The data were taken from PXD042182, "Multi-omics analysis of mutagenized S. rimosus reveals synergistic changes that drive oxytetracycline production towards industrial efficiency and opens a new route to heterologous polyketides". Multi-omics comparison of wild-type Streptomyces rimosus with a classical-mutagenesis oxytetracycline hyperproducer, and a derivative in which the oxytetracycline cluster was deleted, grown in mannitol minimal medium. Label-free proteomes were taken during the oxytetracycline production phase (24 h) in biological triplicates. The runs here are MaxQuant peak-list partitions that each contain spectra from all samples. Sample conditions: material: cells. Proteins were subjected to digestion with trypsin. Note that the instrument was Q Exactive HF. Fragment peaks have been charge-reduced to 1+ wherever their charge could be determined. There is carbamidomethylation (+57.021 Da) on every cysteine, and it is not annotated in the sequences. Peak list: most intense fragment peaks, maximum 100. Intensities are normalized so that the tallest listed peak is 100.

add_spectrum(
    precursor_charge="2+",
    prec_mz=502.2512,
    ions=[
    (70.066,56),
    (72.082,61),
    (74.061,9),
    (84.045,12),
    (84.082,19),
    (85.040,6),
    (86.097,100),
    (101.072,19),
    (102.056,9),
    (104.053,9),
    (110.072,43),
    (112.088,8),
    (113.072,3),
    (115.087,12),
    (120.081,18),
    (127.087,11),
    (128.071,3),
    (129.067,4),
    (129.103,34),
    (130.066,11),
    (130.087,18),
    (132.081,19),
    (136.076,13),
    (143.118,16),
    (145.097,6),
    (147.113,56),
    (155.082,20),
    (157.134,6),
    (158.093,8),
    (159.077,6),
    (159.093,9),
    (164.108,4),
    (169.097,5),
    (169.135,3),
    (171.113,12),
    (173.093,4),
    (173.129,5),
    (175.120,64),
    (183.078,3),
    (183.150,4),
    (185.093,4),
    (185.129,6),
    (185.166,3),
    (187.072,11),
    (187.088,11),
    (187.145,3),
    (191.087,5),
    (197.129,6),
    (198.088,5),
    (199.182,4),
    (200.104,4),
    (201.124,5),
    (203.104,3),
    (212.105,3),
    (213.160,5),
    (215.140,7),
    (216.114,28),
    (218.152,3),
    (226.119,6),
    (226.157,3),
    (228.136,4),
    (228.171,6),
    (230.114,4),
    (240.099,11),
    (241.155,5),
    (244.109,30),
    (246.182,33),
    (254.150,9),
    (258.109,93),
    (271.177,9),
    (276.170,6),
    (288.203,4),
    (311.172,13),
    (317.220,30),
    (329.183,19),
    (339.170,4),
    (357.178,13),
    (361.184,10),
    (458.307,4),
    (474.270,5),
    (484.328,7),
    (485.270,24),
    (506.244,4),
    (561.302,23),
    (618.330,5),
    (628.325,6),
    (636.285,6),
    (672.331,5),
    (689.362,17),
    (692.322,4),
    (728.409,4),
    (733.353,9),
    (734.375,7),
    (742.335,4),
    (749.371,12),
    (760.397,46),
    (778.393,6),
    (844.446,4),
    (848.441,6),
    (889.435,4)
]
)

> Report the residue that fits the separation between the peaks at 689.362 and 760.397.
The gap equals 71.035 and corresponds to alanine (A), which has a residue mass of 71.037.

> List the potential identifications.
GWAQSIGER
Confidence: confident

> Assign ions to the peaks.
84.045  imm. E-H2O
86.097  imm. L/I
101.072  imm. Q
102.056  imm. E
112.088  imm. R-NH3
158.093  y1-NH3
159.093  imm. W
175.120  y1
216.114  a2
244.109  b2
311.172  int QSI-H2O
329.183  int QSI
361.184  y3
474.270  y4
561.302  y5
672.331  y6-NH3
689.362  y6
760.397  y7

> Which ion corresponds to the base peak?
The signal at m/z 86.097 corresponds to imm. L/I, namely the immonium ion of leucine or isoleucine.

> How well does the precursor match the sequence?
Theory gives m/z 502.2514; the error is then -0.4 ppm.

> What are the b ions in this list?
b2.

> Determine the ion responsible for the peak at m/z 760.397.
Peak at m/z 760.397, assigned y7: the last 7 residues (AQSIGER), charge 1+.